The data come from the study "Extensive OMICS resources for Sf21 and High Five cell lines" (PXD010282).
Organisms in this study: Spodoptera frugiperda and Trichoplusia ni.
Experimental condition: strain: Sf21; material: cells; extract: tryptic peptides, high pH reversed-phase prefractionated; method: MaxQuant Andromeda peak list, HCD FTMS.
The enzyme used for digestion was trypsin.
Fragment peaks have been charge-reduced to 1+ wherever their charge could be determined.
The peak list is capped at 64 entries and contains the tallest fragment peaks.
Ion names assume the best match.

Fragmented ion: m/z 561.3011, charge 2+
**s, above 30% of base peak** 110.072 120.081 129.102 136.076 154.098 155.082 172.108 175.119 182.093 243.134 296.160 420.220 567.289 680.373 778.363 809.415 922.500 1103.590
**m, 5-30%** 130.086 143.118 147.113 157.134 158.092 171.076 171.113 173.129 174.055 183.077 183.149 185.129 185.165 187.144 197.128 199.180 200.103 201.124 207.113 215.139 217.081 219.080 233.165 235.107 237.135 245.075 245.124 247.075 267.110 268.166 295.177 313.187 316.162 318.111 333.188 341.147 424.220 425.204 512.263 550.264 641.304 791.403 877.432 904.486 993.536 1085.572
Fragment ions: 175.12 y_1 | 333.19 y_3 | 420.22 y_4 | 567.29 y_5 | 680.37 y_6 | 809.42 y_7 | 922.50 y_8 | 993.54 y_9 | 200.10 b_2 | 313.19 b_3 | 158.09 y_1-NH3 | 245.12 y_2-NH3 | 316.16 y_3-NH3 | 550.26 y_5-NH3 | 791.40 y_7-H2O | 904.49 y_8-H2O | 182.09 b_2-H2O | 183.08 b_2-NH3 | 295.18 b_3-H2O | 296.16 b_3-NH3 | 424.22 b_4-H2O | 425.20 b_4-NH3 | 172.11 a_2 | 157.13 internal AL-CO | 185.13 internal AL | 207.11 internal FS-CO | 215.14 internal LE-CO | 235.11 internal FS | 243.13 internal LE | 120.08 immonium F
Top candidate: QALEIFSASR (prob. 99%)
PTMs: none
Molecular formula: C49H80N14O16
Calculated monoisotopic mass: 1120.5877 Da
Intensity explained: 58%
Backbone bonds with an ion: 8 of 9
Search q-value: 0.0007
Observed mass: 1120.588 Da
Order taken from the database: A8-S9